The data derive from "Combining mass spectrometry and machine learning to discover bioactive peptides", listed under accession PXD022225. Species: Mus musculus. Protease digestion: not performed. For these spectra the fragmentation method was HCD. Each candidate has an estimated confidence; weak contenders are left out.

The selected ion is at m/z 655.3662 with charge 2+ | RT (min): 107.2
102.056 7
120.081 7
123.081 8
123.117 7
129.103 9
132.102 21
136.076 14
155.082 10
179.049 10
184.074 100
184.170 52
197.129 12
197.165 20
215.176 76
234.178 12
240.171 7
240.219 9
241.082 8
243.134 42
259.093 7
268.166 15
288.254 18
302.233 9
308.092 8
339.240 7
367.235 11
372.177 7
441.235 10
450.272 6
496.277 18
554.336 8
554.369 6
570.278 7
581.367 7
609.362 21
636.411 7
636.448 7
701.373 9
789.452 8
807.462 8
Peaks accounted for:
132.102 → y1+
701.373 → y6+
155.082 → b2+
268.166 → b3+
367.235 → b4+
496.277 → b5+
609.362 → b6+
807.462 → b8+
243.134 → y2-H2O+
372.177 → y3-H2O+
789.452 → b8-H2O+
240.171 → a3+
339.240 → a4+
581.367 → a6+
441.235 → ELPT internal
570.278 → PTLEE internal
102.056 → Imm-E
Possible identities:
#1 PGIVELPTLEEL - firm
Mods: none | Precursor error: +0.1 ppm | Explained intensity: 34% | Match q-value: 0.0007 | Protein: NADH dehydrogenase [ubiquinone] 1 alpha subcomplex subunit 8 (Ndufa8, Q9DCJ5) | Location: 2-13 | Species: Mus musculus | Residues the ladder does not order: P1-G2, P7-T8, L9-E11